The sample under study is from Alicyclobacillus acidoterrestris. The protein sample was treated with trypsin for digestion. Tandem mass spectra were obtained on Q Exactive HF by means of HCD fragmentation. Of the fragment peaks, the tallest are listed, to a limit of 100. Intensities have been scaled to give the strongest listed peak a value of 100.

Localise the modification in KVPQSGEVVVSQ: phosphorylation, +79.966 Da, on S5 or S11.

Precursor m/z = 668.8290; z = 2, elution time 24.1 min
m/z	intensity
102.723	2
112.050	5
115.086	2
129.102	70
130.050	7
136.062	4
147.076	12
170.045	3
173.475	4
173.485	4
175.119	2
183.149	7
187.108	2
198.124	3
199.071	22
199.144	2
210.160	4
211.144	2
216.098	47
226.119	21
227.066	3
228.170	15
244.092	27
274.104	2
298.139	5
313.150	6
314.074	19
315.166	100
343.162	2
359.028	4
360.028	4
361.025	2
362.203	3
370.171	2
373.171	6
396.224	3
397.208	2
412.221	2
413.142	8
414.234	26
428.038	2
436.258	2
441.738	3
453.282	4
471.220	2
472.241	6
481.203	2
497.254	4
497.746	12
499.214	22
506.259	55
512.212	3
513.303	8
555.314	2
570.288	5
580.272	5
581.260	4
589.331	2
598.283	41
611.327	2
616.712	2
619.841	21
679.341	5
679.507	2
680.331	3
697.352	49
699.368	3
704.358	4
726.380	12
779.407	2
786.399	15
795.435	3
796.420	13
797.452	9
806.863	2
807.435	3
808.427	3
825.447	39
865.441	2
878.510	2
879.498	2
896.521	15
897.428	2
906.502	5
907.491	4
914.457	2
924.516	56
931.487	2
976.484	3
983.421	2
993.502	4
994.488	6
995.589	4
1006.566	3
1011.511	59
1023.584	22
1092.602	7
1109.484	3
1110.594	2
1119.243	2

The site is S11, that is, KVPQSGEVVVS[Phospho]Q. Take b8 at 825.447, b9 at 924.516 and b10 at 1023.584: this evidence fits S11 and not S5.

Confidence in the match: 99%
Peak annotations: {"130.050": "y1-NH3", "147.076": "y1", "198.124": "internal-PQ-CO", "199.144": "internal-VV", "210.160": "b2-H2O", "211.144": "b2-NH3", "216.098": "y2-H3PO4", "226.119": "internal-PQ", "228.170": "b2", "274.104": "internal-SGE", "313.150": "internal-PQS", "314.074": "y2", "315.166": "y3-H3PO4", "370.171": "internal-PQSG", "373.171": "internal-SGEV", "412.221": "internal-VPQS", "413.142": "y3", "414.234": "y4-H3PO4", "436.258": "b4-NH3", "453.282": "b4", "499.214": "internal-PQSGE", "512.212": "y4", "513.303": "y5-H3PO4", "598.283": "internal-PQSGEV", "619.841": "p-H3PO4++", "699.368": "y7-H3PO4", "726.380": "b7", "786.399": "y8-H3PO4", "797.452": "a8", "807.435": "b8-H2O", "808.427": "b8-NH3", "825.447": "b8", "896.521": "a9", "906.502": "b9-H2O", "907.491": "b9-NH3", "914.457": "y9-H3PO4", "924.516": "b9", "995.589": "a10", "1006.566": "b10-NH3", "1011.511": "y10-H3PO4", "1023.584": "b10", "1092.602": "b11-H3PO4", "1109.484": "y10"}